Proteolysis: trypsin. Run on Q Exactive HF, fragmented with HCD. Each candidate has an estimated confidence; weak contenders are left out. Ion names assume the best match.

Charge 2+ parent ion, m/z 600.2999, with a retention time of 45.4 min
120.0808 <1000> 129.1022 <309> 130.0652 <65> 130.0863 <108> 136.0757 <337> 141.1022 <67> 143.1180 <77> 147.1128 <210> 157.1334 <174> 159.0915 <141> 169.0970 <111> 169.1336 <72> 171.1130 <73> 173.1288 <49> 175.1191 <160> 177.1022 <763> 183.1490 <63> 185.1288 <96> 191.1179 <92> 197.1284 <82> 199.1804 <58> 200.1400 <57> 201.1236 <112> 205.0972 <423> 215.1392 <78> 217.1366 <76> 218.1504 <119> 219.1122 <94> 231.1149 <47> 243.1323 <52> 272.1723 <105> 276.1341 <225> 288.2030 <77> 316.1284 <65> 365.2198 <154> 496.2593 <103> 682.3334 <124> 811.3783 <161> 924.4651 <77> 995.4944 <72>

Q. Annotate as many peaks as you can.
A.
| m/z | ion |
|---|---|
| 120.0808 | Imm-F |
| 129.1022 | y(1)-H2O |
| 130.0863 | y(1)-NH3 |
| 147.1128 | y(1) |
| 157.1334 | int. AL-CO |
| 159.0915 | Imm-W |
| 177.1022 | a(2) |
| 185.1288 | int. AL |
| 191.1179 | int. FA-CO |
| 200.1400 | y(2)-H2O |
| 201.1236 | y(2)-NH3 |
| 205.0972 | b(2) |
| 215.1392 | int. LE-CO |
| 218.1504 | y(2) |
| 219.1122 | int. FA |
| 243.1323 | int. LE |
| 276.1341 | b(3) |
| 316.1284 | int. EW |
| 365.2198 | y(3) |
| 496.2593 | y(4) |
| 682.3334 | y(5) |
| 811.3783 | y(6) |
| 924.4651 | y(7) |
| 995.4944 | y(8) |

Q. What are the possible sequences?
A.
#1 GFALEWMFAK (secure, 99%)

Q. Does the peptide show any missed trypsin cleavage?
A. No site was missed.

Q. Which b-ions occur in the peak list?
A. b2 and b3.